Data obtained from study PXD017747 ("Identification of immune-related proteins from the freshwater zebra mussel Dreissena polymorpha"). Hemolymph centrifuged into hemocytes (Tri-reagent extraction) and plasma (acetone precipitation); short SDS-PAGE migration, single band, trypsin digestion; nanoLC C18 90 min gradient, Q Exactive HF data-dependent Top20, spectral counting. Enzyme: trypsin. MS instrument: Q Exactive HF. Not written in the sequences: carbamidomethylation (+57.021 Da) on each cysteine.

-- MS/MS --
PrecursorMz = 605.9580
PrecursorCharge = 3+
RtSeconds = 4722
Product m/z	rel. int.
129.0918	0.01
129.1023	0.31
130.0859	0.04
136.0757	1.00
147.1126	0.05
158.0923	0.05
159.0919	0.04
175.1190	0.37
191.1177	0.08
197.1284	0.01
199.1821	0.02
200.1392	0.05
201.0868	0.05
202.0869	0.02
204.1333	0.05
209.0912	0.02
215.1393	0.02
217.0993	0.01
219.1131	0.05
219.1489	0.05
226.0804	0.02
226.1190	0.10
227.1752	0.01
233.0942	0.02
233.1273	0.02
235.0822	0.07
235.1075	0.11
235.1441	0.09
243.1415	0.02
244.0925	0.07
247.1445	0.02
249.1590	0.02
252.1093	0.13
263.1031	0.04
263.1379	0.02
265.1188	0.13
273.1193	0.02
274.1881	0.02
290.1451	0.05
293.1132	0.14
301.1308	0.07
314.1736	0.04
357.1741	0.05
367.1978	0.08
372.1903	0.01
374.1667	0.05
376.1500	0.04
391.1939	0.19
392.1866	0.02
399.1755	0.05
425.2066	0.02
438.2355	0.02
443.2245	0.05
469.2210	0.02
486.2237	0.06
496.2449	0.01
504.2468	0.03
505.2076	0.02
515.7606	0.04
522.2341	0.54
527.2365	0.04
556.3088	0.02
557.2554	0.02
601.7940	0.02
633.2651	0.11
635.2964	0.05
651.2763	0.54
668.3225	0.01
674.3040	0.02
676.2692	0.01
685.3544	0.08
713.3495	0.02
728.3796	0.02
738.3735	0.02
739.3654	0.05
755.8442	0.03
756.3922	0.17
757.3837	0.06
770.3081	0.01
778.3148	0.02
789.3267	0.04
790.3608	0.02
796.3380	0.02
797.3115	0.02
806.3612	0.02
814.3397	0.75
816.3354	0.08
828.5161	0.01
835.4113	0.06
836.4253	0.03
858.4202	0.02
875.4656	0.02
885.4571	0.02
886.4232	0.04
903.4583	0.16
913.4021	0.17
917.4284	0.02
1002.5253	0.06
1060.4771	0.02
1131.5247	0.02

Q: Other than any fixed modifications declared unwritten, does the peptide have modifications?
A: Nope.

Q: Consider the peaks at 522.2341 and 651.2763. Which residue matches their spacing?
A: The residue matching the gap of 129.0422 is glutamate (E), residue mass 129.0426.

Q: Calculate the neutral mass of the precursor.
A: Neutral mass: 1814.852 Da; formula: (m/z − 1.00728) × 3.

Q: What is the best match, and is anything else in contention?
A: AKNELEAFVYEMTDR
Reliability: near certain

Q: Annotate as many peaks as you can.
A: 136.08 imm(Y), 158.09 y1-NH3+, 175.12 y1+, 191.12 AF-CO internal, 200.14 b2+, 201.09 EA internal, 219.11 AF internal, 219.15 FV-CO internal, 226.08 NE-H2O internal, 233.09 MT internal, 235.14 VY-CO internal, 244.09 NE internal, 247.14 FV internal, 263.14 VY internal, 265.12 YE-CO internal, 273.12 y2-NH3+, 290.15 y2+, 293.11 YE internal, 314.17 LEA internal, 357.17 NEL internal, 372.19 KNE internal, 374.17 y3-NH3+, 391.19 y3+, 443.22 b4+, 505.21 y4-NH3+, 522.23 y4+, 556.31 b5+, 557.26 y9-H2O++, 633.27 y5-H2O+, 651.28 y5+, 668.32 b6-NH3+, 685.35 b6+, 738.37 b7-H2O+, 739.37 b7-NH3+, 756.39 b7+, 797.31 y6-NH3+, 814.34 y6+, 875.47 a8+, 886.42 b8-NH3+, 903.46 b8+, 913.40 y7+, 1002.53 b9+, 1060.48 y8+